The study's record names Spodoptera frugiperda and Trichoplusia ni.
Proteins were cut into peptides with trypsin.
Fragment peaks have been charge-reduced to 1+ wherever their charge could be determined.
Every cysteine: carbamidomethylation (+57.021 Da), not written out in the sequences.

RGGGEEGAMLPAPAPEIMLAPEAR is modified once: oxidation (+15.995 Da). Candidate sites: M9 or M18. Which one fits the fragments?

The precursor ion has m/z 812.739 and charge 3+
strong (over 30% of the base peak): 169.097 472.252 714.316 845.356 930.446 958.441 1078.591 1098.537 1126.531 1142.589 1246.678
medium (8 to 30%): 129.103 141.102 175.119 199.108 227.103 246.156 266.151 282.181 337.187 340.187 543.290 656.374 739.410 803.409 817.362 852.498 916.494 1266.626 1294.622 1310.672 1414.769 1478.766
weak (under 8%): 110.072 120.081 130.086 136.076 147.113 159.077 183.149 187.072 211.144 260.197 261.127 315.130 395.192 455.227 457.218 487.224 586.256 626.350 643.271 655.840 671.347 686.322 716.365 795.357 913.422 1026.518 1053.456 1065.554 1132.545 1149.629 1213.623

Assigned site M18: RGGGEEGAMLPAPAPEIM[Oxidation]LAPEAR. ion(s): b9 at 845.356, b10 at 958.441 and y10 at 1142.589 | fits: M18 | does not fit: M9.

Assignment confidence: almost certain, 99%
Assigned peaks: int PA-CO (141.102), int GE-CO (159.077), int PA (169.097), y1 (175.119), int LP-CO (183.149), int GE (187.072), int PE-CO (199.108), int LP (211.144), int PE (227.103), y2 (246.156), int IM[Oxidation] (261.127), int PAP (266.151), int LPA (282.181), int PAPA (337.187), int PEI (340.187), int PAPE (395.192), y4-NH3 (455.227), b5 (457.218), y4 (472.252), int PEIM[Oxidation] (487.224), y5 (543.290), b6 (586.256), y12^2 (655.840), y6 (656.374), int PEIM[Oxidation]LA (671.347), a8 (686.322), b8 (714.316), y7-CH4SO (739.410), y7 (803.409), a9 (817.362), b9 (845.356), y8-CH4SO (852.498), y8 (916.494), a10 (930.446), b10 (958.441), y10-CH4SO (1078.591), a12 (1098.537), b12 (1126.531), y10 (1142.589), y11-CH4SO (1149.629), y11 (1213.623), y12-CH4SO (1246.678), a14 (1266.626), b14 (1294.622), y12 (1310.672), y14-CH4SO (1414.769), y14 (1478.766)